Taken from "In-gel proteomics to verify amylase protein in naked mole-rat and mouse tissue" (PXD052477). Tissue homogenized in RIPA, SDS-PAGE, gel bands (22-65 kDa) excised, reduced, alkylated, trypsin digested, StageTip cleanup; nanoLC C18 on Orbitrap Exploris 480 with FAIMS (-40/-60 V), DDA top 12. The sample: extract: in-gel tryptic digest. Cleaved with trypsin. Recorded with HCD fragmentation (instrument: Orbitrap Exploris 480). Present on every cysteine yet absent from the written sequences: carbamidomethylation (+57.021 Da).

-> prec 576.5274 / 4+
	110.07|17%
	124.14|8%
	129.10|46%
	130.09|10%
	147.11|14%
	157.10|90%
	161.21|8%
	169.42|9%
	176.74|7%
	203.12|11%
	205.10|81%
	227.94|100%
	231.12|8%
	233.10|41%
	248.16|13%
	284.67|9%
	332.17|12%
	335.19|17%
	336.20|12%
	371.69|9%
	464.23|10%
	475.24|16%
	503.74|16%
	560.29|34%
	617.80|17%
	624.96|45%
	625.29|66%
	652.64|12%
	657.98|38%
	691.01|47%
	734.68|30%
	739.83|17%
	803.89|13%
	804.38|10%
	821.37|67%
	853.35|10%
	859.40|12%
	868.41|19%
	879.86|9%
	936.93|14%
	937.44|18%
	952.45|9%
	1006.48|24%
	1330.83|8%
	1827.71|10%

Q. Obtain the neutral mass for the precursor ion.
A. 2302.080 Da; that is (m/z − 1.00728) times 4.

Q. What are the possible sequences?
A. TMVVHEKEDDLGKGGNEESTK - 99%

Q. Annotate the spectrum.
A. 110.07 -> H immonium, 129.10 -> y1-H2O, 130.09 -> y1-NH3, 147.11 -> y1, 203.12 -> int. MV-CO, 205.10 -> a2, 231.12 -> int. MV, 233.10 -> b2, 248.16 -> y2, 332.17 -> b3, 335.19 -> y3, 336.20 -> int. VVH, 464.23 -> y4, 475.24 -> y9^2+, 503.74 -> y10^2+, 560.29 -> y11^2+, 617.80 -> y12^2+, 624.96 -> y17^3+, 625.29 -> y17^3+ isotope, 657.98 -> y18^3+, 691.01 -> y19^3+, 734.68 -> y20^3+, 739.83 -> y14^2+, 803.89 -> y15^2+, 821.37 -> y8, 859.40 -> y16-H2O^2+, 868.41 -> y16^2+, 936.93 -> y17^2+, 937.44 -> b8-NH3, 1006.48 -> y10